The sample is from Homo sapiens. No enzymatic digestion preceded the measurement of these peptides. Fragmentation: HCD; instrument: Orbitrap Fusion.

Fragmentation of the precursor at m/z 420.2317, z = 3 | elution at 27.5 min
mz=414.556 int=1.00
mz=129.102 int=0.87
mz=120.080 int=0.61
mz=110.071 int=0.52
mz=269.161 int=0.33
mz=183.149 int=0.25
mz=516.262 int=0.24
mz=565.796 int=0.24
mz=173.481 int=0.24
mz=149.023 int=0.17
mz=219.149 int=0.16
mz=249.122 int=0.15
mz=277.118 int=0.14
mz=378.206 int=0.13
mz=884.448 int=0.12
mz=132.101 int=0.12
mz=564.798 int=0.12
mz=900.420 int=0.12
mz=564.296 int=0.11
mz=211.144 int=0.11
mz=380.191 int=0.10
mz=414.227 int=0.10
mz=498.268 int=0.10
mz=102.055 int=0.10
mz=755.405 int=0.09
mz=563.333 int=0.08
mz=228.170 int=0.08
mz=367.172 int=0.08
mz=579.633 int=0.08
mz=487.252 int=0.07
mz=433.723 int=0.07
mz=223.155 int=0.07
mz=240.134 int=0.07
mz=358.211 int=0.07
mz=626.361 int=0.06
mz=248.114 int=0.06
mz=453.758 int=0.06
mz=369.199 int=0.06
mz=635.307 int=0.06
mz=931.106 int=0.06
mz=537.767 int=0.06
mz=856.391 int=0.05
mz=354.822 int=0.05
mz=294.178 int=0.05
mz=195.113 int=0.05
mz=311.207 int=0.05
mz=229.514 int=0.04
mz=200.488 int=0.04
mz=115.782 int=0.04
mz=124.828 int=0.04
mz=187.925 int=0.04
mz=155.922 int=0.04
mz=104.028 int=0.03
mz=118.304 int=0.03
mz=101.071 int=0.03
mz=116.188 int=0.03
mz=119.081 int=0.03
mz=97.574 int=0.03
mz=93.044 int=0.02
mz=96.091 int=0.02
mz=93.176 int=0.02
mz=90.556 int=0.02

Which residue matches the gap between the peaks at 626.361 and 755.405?
The gap equals 129.044 and corresponds to glutamate (E), which has a residue mass of 129.043.

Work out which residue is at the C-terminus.
Leucine or isoleucine [L/I].

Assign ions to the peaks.
132.101 y1, 269.161 y2, 498.268 y4, 626.361 y5, 755.405 y6, 378.206 y6++, 884.448 y7, 516.262 y8++, 565.796 y9++, 228.170 b2, 564.296 b9++, 380.191 y3-NH3, 369.199 y6-H2O++, 433.723 y7-H2O++, 211.144 b2-NH3, 358.211 b3-NH3, 487.252 b4-NH3, 414.227 prec-H2O+++, 414.556 prec-NH3+++, 249.122 internal FE-CO, 277.118 internal FE, 367.172 internal TQH, 101.071 immonium Q, 102.055 immonium E, 110.071 immonium H, 120.080 immonium F, 564.798 b9++ isotope

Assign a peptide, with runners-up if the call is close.
1. KVFEEKTQHL (high, 99%)

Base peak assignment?
m/z 414.556 corresponds to prec-NH3+++, i.e. the whole peptide after loss of ammonia.

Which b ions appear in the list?
b2 and b9.

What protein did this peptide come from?
Probable ATP-dependent RNA helicase DDX20 (DDX20, Q9UHI6), residues 291 to 300.

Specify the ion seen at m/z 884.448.
The peak at m/z 884.448 is assigned to y7, which represents the last 7 residues (EEKTQHL), charge 1+.